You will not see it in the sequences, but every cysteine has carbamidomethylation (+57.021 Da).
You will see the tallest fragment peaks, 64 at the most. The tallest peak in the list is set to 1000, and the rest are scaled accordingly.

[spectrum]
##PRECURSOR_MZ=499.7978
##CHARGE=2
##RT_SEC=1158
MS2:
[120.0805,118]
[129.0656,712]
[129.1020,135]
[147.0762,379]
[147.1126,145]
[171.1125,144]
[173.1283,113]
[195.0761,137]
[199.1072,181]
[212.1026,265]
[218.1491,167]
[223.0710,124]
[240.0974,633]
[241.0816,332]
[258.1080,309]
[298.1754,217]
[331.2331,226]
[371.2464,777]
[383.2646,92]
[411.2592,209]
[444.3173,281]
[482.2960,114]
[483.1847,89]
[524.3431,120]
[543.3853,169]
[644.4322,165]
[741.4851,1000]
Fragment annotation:
147.1126 y1 +K
218.1491 y2 +A
331.2331 y3 +L
444.3173 y4 +I
543.3853 y5 +V
644.4322 y6 +T
741.4851 y7 +P
371.2464 y7++
258.1080 b2 +EQ
129.1020 y1-H2O
240.0974 b2-H2O
241.0816 b2-NH3
171.1125 int. PT-CO
199.1072 int. PT
298.1754 int. PTV
411.2592 int. PTVI
524.3431 int. PTVIL
Peptide: EQPTVILAK (confidence 0.99)
Chemical formula: C45H79N11O14
Theoretical neutral mass: 997.5808 Da
Mass error: +0.3 ppm
Share of listed intensity explained: 71%
Cleavages seen: 7 of 8
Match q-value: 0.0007
Observed mass: 997.581 Da
Order not shown by the fragments: E1-Q2

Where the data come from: Conditions of this sample: material: biological traces on historical clothing; extract: SDS-PAGE single band, trypsin digest. Digestion of the proteins employed trypsin. Which instrument? Orbitrap Astral.